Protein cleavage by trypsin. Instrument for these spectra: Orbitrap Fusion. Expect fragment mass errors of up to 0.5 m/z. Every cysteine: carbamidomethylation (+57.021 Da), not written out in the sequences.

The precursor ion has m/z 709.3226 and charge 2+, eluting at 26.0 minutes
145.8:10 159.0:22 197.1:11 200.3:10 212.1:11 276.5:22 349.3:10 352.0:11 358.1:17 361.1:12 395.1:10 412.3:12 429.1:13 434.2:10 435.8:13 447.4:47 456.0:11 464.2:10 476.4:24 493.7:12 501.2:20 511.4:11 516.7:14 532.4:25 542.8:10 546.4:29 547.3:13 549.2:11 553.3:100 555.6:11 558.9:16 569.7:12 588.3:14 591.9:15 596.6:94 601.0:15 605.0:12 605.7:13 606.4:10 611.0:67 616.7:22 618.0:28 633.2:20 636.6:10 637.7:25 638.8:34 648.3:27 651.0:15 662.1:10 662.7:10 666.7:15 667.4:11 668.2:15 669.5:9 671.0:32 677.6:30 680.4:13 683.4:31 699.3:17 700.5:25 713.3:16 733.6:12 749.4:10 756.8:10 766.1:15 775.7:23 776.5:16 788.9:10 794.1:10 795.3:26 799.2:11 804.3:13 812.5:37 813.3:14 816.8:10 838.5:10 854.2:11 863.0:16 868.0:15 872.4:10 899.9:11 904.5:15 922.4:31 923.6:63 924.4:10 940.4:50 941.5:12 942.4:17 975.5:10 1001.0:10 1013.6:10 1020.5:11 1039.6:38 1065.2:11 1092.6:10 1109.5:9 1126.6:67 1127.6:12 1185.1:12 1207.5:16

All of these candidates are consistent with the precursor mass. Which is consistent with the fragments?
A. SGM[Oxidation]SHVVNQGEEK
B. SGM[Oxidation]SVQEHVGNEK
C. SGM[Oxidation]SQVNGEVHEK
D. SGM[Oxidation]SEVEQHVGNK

Best fit: B
Totals of matched b and y ions: 8 for A, 12 for B, 9 for C and 7 for D.

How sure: 0.99
What each peak is:
447.4	y4
546.4	y5
683.4	y6
812.5	y7
940.4	y8
1039.6	y9
1126.6	y10
606.4	b6
872.4	b8
588.3	b6-H2O
700.5	prec-H2O^2
547.3	y5 isotope
813.3	y7 isotope
941.5	y8 isotope
1127.6	y10 isotope